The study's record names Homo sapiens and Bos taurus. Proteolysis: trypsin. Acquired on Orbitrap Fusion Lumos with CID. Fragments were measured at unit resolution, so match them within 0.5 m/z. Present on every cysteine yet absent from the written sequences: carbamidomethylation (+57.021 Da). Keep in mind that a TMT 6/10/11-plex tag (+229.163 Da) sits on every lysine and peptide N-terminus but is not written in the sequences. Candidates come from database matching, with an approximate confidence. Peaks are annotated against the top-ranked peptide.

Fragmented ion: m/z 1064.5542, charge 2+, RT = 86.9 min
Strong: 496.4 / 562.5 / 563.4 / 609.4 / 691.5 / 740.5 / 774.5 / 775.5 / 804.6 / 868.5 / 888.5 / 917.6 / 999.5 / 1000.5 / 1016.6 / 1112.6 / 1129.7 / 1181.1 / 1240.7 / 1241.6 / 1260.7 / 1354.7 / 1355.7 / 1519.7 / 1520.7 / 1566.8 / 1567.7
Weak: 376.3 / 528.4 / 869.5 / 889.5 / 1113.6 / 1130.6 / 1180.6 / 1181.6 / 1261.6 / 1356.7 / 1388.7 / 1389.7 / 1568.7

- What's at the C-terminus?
  Lysine (K)

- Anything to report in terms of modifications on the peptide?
  No modifications to list.

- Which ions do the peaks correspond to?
  376.3: y_1+ +K | 562.5: y_2+ +W | 774.5: y_4+ +PD | 888.5: y_5+ +N | 1016.6: y_6+ +Q | 1129.7: y_7+ +L | 1260.7: y_8+ +M | 1388.7: y_9+ +Q | 1519.7: y_10+ +M | 496.4: b_2+ +EH | 609.4: b_3+ +I | 740.5: b_4+ +M | 868.5: b_5+ +Q | 999.5: b_6+ +M | 1112.6: b_7+ +L | 1240.7: b_8+ +Q | 1354.7: b_9+ +N | 1566.8: b_11+ +PD | 563.4: y_2+ M+1 | 775.5: y_4+ M+1 | 869.5: b_5+ M+1 | 889.5: y_5+ M+1 | 1000.5: b_6+ M+1 | 1113.6: b_7+ M+1 | 1130.6: y_7+ M+1 | 1241.6: b_8+ M+1 | 1261.6: y_8+ M+1 | 1355.7: b_9+ M+1 | 1389.7: y_9+ M+1 | 1520.7: y_10+ M+1 | 1567.7: b_11+ M+1

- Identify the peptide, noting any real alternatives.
  EHIMQMLQNPDWK, secure